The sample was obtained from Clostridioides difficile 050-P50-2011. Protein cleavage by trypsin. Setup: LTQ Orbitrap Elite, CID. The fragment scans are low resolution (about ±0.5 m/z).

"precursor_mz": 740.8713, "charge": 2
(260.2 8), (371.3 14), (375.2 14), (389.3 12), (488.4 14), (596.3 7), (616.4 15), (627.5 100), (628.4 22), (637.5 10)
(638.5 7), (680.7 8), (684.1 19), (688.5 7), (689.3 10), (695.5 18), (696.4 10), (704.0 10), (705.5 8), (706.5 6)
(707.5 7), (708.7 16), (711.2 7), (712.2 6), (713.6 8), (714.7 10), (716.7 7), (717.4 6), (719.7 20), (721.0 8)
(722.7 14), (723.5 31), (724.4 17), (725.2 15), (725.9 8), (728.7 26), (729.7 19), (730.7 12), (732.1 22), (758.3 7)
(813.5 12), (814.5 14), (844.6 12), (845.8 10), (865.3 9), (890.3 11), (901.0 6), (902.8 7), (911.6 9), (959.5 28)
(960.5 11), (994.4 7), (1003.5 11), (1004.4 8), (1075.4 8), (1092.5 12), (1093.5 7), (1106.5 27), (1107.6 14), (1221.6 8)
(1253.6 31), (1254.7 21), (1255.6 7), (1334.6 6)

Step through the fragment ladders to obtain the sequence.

With m/z 740.8713 and charge 2+, the precursor has a neutral mass of 1479.728 Da.

The y ions, taken from the C-terminus, build up from water plus a proton (19.018):
y2 260.2: +241.2 = perhaps K/Q + L/I (order unknown)
y3 389.3: +129.1 = E
y4 488.4: +99.1 = V
y5 616.4: +128.0 = K/Q
y7 844.6: +228.2 = perhaps D + L/I, or E + V, or M + P, or N + N (order unknown)
y8 959.5: +114.9 = D
y9 1106.5: +147.0 = possibly F, or M(+15.99)
y10 1253.6: +147.1 = F
Mass difference, last y ion to MH+: 227.1 = perhaps A + R, or K/Q + V, or L/I + N (order unknown)

The b series goes from the N-terminus, and its starting value is a proton (1.007):
b? 375.2: +374.2 = a gap that this step does not resolve
b? 865.3: +490.1 = a gap that this step does not resolve
b? 1092.5: +227.2 = perhaps A + R, or K/Q + V, or L/I + N (order unknown)
b? 1221.6: +129.1 = E
b? 1334.6: +113.0 = L/I
What is left from the last b ion to MH+ less water: 128.1 = K/Q

Reading, N- to C-terminus: <gap 227.1>F<gap 147.0>D<gap 228.2>(K/Q)VEL(K/Q) (unresolved stretches are given as masses). Read L as L or I.

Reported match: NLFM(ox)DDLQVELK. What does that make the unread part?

The gap of 227.1 is NL, calculated 227.127.
The gap of 147.0 is M(ox), calculated 147.035.
The gap of 228.2 is DL, calculated 228.111.
Whole peptide: calculated 1479.728 Da, measured 1479.728.

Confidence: almost certain
Ion assignments: {"y2": 260.2, "y3-H2O": 371.3, "b3": 375.2, "y3": 389.3, "y4": 488.4, "y5": 616.4, "y10^2+": 627.5, "y11^2+": 684.1, "p-H2O^2+": 732.1, "y7": 844.6, "b7": 865.3, "y8": 959.5, "y8 isotope": 960.5, "b9-NH3": 1075.4, "b9": 1092.5, "b9 isotope": 1093.5, "y9": 1106.5, "y9 isotope": 1107.6, "b10": 1221.6, "y10": 1253.6, "y10 isotope": 1254.7, "b11": 1334.6}